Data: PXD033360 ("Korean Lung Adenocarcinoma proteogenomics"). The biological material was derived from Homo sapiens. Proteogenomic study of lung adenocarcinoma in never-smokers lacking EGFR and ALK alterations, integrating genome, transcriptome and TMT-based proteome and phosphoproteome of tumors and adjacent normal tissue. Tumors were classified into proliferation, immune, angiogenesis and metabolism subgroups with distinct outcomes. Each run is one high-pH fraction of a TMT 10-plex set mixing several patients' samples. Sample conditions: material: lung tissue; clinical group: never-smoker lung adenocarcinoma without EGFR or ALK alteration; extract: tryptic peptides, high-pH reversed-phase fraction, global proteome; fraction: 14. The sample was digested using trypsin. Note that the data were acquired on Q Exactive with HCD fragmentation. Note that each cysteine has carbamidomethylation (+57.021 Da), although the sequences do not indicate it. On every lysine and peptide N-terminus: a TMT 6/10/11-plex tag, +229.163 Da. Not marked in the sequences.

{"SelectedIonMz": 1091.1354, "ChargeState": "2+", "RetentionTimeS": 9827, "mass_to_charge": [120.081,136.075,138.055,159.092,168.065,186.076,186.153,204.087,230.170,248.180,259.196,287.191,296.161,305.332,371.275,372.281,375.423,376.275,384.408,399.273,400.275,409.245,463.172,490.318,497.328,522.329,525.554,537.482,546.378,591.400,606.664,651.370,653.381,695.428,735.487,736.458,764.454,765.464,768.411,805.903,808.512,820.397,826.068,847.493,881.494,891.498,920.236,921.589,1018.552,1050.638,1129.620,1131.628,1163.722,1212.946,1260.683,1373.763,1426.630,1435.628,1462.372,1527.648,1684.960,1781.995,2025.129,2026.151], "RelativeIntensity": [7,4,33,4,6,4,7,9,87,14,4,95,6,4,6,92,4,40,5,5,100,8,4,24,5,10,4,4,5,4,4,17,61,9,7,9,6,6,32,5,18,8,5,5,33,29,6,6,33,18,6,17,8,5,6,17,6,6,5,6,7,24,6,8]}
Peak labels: {"y1": 376.275, "y2": 490.318, "y3": 653.381, "y4": 768.411, "y5": 881.494, "y6": 1018.552, "y7": 1131.628, "y8": 1260.683, "y9": 1373.763, "y12": 1684.960, "y13": 1781.995, "y13^2": 891.498, "b1": 287.191, "b2": 400.275, "b3": 497.328, "b5": 695.428, "b6": 808.512, "b7": 921.589, "b8": 1050.638, "b9": 1163.722, "a1": 259.196, "a2": 372.281, "int PPT": 296.161, "int LPPT": 409.245, "int PPTLL": 522.329, "int PPTLLE": 651.370, "Y immonium": 136.075, "cleaved tag": 230.170}
Putative peptide: GLPPTLLELHLDYNK
Reliability: high
Mods: only the fixed ones; Molecular formula: C96[13C]8H167N21[15N]2O27; Mass error: -2.2 ppm; Share of listed intensity explained: 77%; Cleavages seen: 13 of 14; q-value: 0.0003; Protein match: Asporin (ASPN, Q9BXN1); Position in protein: 238-252; Precursor neutral mass: 2180.256 Da